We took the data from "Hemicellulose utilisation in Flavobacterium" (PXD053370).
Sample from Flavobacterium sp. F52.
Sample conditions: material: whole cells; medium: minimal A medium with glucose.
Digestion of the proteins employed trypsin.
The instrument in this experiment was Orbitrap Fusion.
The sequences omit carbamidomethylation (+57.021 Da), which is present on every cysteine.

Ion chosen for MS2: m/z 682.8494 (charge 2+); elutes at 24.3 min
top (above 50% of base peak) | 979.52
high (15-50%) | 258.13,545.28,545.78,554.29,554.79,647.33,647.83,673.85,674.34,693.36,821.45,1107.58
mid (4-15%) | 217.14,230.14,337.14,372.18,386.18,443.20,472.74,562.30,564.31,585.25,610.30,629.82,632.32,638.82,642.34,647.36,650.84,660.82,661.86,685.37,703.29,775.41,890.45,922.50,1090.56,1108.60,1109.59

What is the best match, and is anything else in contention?
AWQGTKEEIFR, probability 99%

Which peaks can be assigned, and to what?
258.13 b2, 372.18 internal EEI, 386.18 b3, 443.20 b4, 545.28 y9-H2O(2+), 545.78 y9-NH3(2+), 554.29 y9(2+), 554.79 y9(2+) 13C, 564.31 y4, 638.82 y10-NH3(2+), 647.33 y10(2+), 647.83 y10(2+) 13C, 673.85 precursor-H2O(2+), 674.34 precursor-NH3(2+), 693.36 y5, 821.45 y6, 922.50 y7, 979.52 y8, 1090.56 y9-NH3, 1107.58 y9

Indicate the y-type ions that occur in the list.
y4, y5, y6, y7, y8, y9 and y10.